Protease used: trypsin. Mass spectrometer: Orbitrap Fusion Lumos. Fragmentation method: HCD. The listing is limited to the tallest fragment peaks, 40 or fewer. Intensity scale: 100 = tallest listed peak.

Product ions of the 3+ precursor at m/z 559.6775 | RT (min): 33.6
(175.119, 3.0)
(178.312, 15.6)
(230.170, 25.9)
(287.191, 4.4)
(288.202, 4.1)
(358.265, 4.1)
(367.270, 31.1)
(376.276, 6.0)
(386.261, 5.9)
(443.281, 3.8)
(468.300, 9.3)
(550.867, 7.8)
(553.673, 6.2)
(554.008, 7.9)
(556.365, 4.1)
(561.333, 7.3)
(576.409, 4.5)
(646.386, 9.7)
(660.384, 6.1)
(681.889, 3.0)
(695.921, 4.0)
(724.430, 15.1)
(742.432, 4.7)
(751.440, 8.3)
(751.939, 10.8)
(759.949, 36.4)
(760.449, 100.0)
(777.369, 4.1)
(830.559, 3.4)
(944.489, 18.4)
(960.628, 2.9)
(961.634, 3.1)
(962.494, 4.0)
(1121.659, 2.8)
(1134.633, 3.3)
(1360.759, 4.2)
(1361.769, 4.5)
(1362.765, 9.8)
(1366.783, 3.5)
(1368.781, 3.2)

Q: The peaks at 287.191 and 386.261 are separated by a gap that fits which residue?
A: They sit 99.070 apart, and that matches valine (V) (residue mass 99.068).

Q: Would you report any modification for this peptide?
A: The answer is yes: a TMT 6/10/11-plex tag on the N-terminus, a TMT 6/10/11-plex tag on K9 and a TMT 6/10/11-plex tag on K10.

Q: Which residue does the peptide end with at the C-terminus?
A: K, lysine.

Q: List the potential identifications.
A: [TMT6plex]-GVGIGESDK[TMT6plex]K[TMT6plex] [99%]

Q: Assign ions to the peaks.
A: y1+ +K[TMT6plex] (376.276) | y2++ +K[TMT6plex] (367.270) | y4++ +SD (468.300) | y6+ +GE (1121.659) | y6++ (561.333) | y8++ +GI (646.386) | y9++ +V (695.921) | b1+ +[TMT6plex]-G (287.191) | b2+ +V (386.261) | b3+ +G (443.281) | b4+ +I (556.365) | b6+ +GE (742.432) | b8+ +SD (944.489) | a2+ (358.265) | prec-H2O+++ (553.673) | whole tag (230.170) | prec-H2O+++ 13C (554.008)

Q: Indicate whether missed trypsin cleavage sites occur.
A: 1 (after K9).

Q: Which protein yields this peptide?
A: (thale cress) hypothetical protein (AT9943_LOCUS20168, A0A7G2FAL5), residues 53 to 62; it is shared, with other genes numbering 3.

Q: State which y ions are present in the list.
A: y1, y2, y4, y6, y8 and y9.

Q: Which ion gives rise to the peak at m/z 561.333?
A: m/z 561.333: y6++, the last 6 residues (GESDKK), charge 2+.